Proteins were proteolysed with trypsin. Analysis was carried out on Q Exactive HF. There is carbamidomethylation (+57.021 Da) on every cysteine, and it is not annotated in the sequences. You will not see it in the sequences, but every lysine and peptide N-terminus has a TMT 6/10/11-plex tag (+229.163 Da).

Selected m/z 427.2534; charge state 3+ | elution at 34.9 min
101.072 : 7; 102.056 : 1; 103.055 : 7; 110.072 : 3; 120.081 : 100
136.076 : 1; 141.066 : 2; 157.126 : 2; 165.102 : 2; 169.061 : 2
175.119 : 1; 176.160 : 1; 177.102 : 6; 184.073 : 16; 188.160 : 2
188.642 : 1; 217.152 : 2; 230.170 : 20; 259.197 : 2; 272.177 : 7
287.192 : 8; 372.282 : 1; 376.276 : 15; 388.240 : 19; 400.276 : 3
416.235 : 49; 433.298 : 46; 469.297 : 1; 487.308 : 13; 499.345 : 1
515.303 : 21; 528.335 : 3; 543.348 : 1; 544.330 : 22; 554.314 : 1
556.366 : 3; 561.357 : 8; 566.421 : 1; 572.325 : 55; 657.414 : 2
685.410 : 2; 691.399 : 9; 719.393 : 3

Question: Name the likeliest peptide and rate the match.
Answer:
* GEVGFQGK - very strong, 99%

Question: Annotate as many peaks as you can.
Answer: F immonium (120.081) | b4 (572.325) | b2 (416.235) | y2 (433.298) | y3-NH3 (544.330) | b3 (515.303) | tag ion (230.170) | a2 (388.240) | y1 (376.276) | a3 (487.308) | y4-NH3 (691.399) | y3 (561.357) | b1 (287.192) | Q immonium (101.072) | b5 (719.393) | y2(2+) (217.152) | a1 (259.197) | E immonium (102.056) | b4-H2O (554.314) | y3-H2O (543.348) | y1(2+) (188.642)

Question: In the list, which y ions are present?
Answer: y1, y2 and y3.

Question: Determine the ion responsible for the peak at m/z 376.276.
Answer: Assignment for m/z 376.276: y1, i.e. the last residue (K), charge 1+.

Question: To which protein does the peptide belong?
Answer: Collagen alpha-2(XI) chain (Col11a2, Q64739), residues 910 to 917.

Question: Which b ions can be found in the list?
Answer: b1, b2, b3, b4 and b5.